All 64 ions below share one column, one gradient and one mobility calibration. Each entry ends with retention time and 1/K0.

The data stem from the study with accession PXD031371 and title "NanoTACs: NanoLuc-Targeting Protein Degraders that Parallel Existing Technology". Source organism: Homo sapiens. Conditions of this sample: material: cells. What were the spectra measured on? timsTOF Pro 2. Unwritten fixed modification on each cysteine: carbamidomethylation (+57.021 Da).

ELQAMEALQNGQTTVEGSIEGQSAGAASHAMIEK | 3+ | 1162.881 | 93.8 min | 1.148
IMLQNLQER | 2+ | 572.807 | 57.7 min | 0.902
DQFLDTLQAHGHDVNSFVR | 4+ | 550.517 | 85.4 min | 0.840
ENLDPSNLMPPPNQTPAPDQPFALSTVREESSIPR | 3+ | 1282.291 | 97.4 min | 1.172
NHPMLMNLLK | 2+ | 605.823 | 72.9 min | 0.948
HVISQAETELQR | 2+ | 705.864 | 46.0 min | 0.963
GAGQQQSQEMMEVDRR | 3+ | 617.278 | 42.0 min | 0.850
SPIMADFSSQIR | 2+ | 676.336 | 78.6 min | 0.937
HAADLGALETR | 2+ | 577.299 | 42.8 min | 0.869
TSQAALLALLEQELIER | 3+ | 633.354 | 112.7 min | 0.912
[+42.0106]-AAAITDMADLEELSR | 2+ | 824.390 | 109.7 min | 1.090
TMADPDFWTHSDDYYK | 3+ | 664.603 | 83.6 min | 0.850
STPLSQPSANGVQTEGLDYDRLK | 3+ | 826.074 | 73.0 min | 0.947
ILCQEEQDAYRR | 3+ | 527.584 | 41.5 min | 0.785
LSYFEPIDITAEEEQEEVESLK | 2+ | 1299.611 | 106.9 min | 1.290
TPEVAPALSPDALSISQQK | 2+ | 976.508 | 84.7 min | 1.130
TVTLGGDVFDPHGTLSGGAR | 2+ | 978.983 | 78.9 min | 1.115
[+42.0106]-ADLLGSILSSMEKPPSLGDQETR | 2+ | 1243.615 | 117.7 min | 1.359
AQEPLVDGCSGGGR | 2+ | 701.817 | 40.5 min | 0.943
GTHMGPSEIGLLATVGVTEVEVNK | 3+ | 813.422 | 98.2 min | 1.048
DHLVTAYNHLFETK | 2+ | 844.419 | 68.9 min | 1.093
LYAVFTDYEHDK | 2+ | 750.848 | 68.4 min | 1.031
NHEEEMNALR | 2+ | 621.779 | 34.7 min | 0.926
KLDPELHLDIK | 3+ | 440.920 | 61.9 min | 0.752
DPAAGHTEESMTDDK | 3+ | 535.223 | 34.3 min | 0.791
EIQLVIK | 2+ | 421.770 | 55.4 min | 0.788
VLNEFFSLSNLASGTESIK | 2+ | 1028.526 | 105.2 min | 1.150
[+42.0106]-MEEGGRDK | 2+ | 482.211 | 12.3 min | 0.794
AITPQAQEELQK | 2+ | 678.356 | 46.0 min | 0.940
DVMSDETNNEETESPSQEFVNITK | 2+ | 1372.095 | 88.4 min | 1.295
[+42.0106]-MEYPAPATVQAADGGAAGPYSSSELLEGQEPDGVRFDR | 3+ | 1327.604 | 100.8 min | 1.200
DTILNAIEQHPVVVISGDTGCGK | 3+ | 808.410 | 96.9 min | 0.932
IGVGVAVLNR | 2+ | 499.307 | 66.2 min | 0.828
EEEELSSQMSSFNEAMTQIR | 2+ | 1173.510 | 94.6 min | 1.204
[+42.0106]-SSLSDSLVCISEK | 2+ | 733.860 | 80.9 min | 0.982
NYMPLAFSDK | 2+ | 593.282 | 74.9 min | 0.890
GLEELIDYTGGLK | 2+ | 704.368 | 98.0 min | 0.995
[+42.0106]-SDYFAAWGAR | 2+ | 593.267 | 79.6 min | 0.881
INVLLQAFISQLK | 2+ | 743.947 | 111.3 min | 1.032
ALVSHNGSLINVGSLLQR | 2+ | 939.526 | 88.3 min | 1.133
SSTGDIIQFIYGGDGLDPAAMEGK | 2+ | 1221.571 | 109.3 min | 1.245
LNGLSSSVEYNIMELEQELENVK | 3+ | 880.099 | 115.1 min | 1.059
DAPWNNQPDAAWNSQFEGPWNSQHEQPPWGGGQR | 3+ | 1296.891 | 98.7 min | 1.098
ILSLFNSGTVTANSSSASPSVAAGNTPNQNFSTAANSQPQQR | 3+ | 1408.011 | 91.4 min | 1.194
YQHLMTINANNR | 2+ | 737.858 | 45.0 min | 0.976
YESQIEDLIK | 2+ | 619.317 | 76.4 min | 0.910
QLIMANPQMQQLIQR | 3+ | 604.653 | 89.0 min | 0.888
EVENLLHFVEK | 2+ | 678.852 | 80.7 min | 1.000
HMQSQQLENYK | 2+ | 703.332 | 35.0 min | 0.950
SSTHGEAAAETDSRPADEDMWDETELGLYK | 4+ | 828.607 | 83.4 min | 1.024
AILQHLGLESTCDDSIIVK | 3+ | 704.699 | 87.9 min | 0.882
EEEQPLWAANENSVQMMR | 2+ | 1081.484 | 86.7 min | 1.157
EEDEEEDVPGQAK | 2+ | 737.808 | 39.1 min | 0.956
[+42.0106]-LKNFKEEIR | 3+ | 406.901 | 44.4 min | 0.712
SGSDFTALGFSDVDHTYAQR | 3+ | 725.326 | 83.6 min | 0.892
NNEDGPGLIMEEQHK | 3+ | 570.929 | 51.5 min | 0.850
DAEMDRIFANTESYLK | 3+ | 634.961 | 95.4 min | 0.866
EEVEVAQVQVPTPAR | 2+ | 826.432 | 71.5 min | 1.023
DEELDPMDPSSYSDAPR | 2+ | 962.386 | 82.9 min | 1.097
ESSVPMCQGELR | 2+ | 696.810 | 51.2 min | 0.940
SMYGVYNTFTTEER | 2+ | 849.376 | 78.3 min | 1.077
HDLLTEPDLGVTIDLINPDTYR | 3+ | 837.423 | 107.0 min | 1.062
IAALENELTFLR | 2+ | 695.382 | 97.0 min | 0.968
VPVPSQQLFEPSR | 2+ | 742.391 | 73.8 min | 0.996